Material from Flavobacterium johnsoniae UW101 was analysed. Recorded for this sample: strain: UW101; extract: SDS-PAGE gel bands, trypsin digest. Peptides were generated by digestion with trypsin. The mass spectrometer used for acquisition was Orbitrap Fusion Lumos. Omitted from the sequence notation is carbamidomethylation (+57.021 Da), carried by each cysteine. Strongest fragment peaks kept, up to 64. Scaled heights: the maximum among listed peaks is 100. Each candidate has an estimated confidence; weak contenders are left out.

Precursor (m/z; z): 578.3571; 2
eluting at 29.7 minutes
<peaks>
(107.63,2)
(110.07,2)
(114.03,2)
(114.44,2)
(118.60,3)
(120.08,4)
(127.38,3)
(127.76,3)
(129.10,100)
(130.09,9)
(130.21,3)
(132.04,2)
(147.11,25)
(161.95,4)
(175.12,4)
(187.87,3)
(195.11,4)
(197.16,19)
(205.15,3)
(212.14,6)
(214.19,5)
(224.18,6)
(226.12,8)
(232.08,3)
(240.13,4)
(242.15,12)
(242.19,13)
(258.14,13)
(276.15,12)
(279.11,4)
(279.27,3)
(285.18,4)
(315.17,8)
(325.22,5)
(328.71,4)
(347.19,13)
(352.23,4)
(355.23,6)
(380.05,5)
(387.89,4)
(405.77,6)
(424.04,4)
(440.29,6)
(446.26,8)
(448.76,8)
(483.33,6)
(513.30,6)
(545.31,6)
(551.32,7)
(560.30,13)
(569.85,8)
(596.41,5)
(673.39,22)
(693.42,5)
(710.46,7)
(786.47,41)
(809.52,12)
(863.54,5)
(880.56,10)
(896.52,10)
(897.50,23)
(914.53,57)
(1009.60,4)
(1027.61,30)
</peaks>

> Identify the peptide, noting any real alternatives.
KIQILNVAEK
P(correct): 99%

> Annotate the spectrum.
m/z 129.10: y1-H2O
m/z 914.53: y8
m/z 786.47: y7
m/z 1027.61: y9
m/z 147.11: y1
m/z 897.50: y8-NH3
m/z 673.39: y6
m/z 347.19: y3
m/z 242.19: b2
m/z 258.14: y2-H2O
m/z 560.30: y5
m/z 809.52: b7
m/z 242.15: IQ internal
m/z 276.15: y2
m/z 880.56: b8
m/z 896.52: y8-H2O
m/z 130.09: y1-NH3
m/z 569.85: precursor-NH3(2+)
m/z 446.26: y4
m/z 448.76: y8-H2O(2+)
m/z 710.46: b6
m/z 483.33: b4
m/z 355.23: IQI internal
m/z 440.29: ILNV internal
m/z 224.18: b2-H2O
m/z 863.54: b8-NH3
m/z 693.42: b6-NH3
m/z 214.19: a2
m/z 596.41: b5
m/z 1009.60: b9
m/z 352.23: b3-H2O

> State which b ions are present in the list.
b2, b4, b5, b6, b7, b8 and b9.